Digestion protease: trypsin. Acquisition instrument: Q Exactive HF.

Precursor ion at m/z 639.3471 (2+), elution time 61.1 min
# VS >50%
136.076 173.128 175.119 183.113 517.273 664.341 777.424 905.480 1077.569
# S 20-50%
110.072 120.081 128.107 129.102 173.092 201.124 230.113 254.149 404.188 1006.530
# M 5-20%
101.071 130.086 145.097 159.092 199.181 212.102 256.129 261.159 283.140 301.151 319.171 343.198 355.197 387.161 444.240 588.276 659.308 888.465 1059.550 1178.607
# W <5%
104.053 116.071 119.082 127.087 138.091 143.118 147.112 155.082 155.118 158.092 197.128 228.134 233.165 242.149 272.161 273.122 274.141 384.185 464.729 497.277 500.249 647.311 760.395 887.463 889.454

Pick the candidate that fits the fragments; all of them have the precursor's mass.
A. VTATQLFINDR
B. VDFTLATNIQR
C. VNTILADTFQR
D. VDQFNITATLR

A

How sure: 99%
Ions assigned: y5 = 664.341 | y6 = 777.424 | b2-H2O = 183.113 | y1 = 175.119 | y9 = 1077.569 | a2 = 173.128 | y7 = 905.480 | y4 = 517.273 | y8 = 1006.530 | b2 = 201.124 | b3-H2O = 254.149 | y3 = 404.188 | imm F = 120.081 | int(TA) = 173.092 | int(TQ) = 230.113 | y7-NH3 = 888.465 | int(TA-CO) = 145.097 | int(ATQ-H2O) = 283.140 | imm Q = 101.071 | int(TAT-H2O) = 256.129 | y10 = 1178.607 | int(ATQ) = 301.151 | int(TQ-H2O) = 212.102 | y7-H2O²⁺ = 444.240 | int(TQL) = 343.198 | y3-NH3 = 387.161 | y9-H2O = 1059.550 | int(LF) = 261.159 | b4-H2O = 355.197 | y4-NH3 = 500.249 | int(TAT) = 274.141 | int(TA-H2O) = 155.082 | int(LF-CO) = 233.165 | y1-NH3 = 158.092 | int(QL) = 242.149 | y5-NH3 = 647.311 | int(IN) = 228.134 | b3 = 272.161 | y6-NH3 = 760.395 | y2-NH3 = 273.122